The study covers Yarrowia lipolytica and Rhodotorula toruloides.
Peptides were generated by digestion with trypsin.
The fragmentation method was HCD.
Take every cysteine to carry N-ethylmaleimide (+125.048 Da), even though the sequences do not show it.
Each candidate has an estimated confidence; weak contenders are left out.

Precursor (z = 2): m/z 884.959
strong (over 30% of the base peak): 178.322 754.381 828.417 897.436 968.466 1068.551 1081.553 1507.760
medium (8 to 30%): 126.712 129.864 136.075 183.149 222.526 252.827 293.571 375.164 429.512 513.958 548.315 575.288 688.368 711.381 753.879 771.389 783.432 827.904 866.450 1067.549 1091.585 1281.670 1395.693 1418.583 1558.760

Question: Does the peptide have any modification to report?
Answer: No.

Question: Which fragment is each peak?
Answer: immonium Y at 136.075, a2 at 183.149, PYN internal at 375.164, b5 at 575.288, b6 at 688.368, y15-17^2+ at 771.389, b7-18 at 783.432, y16^2+ at 828.417, y9 at 897.436, y10 at 968.466, y11 at 1081.553, y13 at 1281.670, y14 at 1395.693, y15 at 1558.760

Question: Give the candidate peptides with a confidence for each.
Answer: LPYNSLLASSMSSASLK (prob. 0.99)

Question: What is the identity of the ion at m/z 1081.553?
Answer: m/z: 1081.553 | Ion: y11 | Description: the last 11 residues (LASSMSSASLK), charge 1+

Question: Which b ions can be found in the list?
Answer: b5 and b6.